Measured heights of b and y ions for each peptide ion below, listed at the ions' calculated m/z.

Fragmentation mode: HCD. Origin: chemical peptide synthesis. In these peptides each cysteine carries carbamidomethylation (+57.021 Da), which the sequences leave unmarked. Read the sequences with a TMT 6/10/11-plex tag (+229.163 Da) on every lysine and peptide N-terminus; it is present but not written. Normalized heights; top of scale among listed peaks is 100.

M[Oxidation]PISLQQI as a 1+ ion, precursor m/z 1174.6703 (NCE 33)
260.160,10 "y2"
377.206,100 "b1"
388.219,14 "y3"
474.258,11 "b2"
501.303,4 "y4"
587.342,40 "b3"
588.335,4 "y5"
674.374,42 "b4"
787.459,24 "b5"
798.472,53 "y7"
915.517,25 "b6"
1043.576,13 "b7"

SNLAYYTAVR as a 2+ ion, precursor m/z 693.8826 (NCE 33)
175.119,100 "y1"
317.202,25 "b1"
345.224,8 "y3"
431.245,21 "b2"
446.272,7 "y4"
544.329,23 "b3"
609.336,12 "y5"
615.366,56 "b4"
772.399,12 "y6"
778.430,70 "b5"
843.436,34 "y7"
941.493,32 "b6"
956.520,12 "y8"
1042.541,27 "b7"
1070.563,27 "y9"
1113.578,41 "b8"
1212.646,37 "b9"

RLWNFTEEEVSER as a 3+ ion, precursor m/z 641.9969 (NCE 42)
175.119,100 "y1"
193.639,29 "b1(2+)"
250.181,5 "b2(2+)"
304.162,9 "y2"
310.156,1 "y5(2+)"
343.221,5 "b3(2+)"
391.194,25 "y3"
400.242,31 "b4(2+)"
473.777,10 "b5(2+)"
490.262,30 "y4"
499.355,4 "b2"
524.300,10 "b6(2+)"
588.822,21 "b7(2+)"
619.305,18 "y5"
653.343,19 "b8(2+)"
685.435,4 "b3"
717.864,15 "b9(2+)"
748.347,17 "y6"
767.399,1 "b10(2+)"
799.478,9 "b4"
875.436,1 "b12(2+)"
877.390,14 "y7"
946.546,1 "b5"
978.437,11 "y8"
1125.506,3 "y9"
1176.636,2 "b7"
1239.549,2 "y10"
1305.679,2 "b8"

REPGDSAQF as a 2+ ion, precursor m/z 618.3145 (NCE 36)
166.086,13 "y1"
294.145,4 "y2"
335.198,2 "b4(2+)"
386.271,11 "b1"
392.711,100 "b5(2+)"
436.227,18 "b6(2+)"
471.746,15 "b7(2+)"
515.314,9 "b2"
535.775,44 "b8(2+)"
721.315,8 "y7"
784.415,21 "b5"
871.447,13 "b6"
942.484,24 "b7"
1070.543,7 "b8"

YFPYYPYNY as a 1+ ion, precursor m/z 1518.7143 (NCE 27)
296.124,1 "y2"
393.234,9 "b1"
540.302,34 "b2"
556.240,16 "y4"
637.355,4 "b3"
719.304,8 "y5"
800.418,35 "b4"
963.481,100 "b5"
979.420,18 "y7"
1060.534,3 "b6"
1126.488,14 "y8"
1223.597,9 "b7"
1337.640,12 "b8"